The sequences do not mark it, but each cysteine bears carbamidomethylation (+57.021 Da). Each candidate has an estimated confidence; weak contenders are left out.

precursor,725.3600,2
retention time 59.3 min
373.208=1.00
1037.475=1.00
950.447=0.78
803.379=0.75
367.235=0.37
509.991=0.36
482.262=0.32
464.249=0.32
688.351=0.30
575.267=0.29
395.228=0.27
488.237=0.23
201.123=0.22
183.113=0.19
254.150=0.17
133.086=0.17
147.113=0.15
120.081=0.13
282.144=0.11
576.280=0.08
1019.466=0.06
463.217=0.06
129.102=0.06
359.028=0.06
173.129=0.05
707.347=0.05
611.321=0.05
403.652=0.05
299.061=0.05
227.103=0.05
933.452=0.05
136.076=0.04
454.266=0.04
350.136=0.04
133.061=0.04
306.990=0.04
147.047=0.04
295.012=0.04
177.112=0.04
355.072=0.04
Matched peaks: F immonium 120.081, y1-H2O 129.102, y1 147.113, internal LS-CO 173.129, internal LS-H2O 183.113, internal LS 201.123, internal PE 227.103, b3-H2O 282.144, internal SFD 350.136, y3 373.208, b4-H2O 395.228, internal LSFD 463.217, b5-H2O 482.262, y4 488.237, y5 575.267, y6 688.351, y7 803.379, y8 950.447, y9-H2O 1019.466, y9 1037.475
Candidate: Q(deam)GILSFDLSDPEK (0.99)
Modifications: deamidation on Q1; Formula: C64H100N14O24; Explained intensity: 74%; Protein match: Trafficking protein particle complex subunit 11 (TRAPPC11, Q7Z392); Residues: 399-411; Species: Homo sapiens; Precursor neutral mass: 1448.705 Da; Order not shown by the fragments: Q1-L4, P11-E12

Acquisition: Sample source (organism): Homo sapiens. The digesting enzyme was trypsin. Note that fragmentation was by HCD.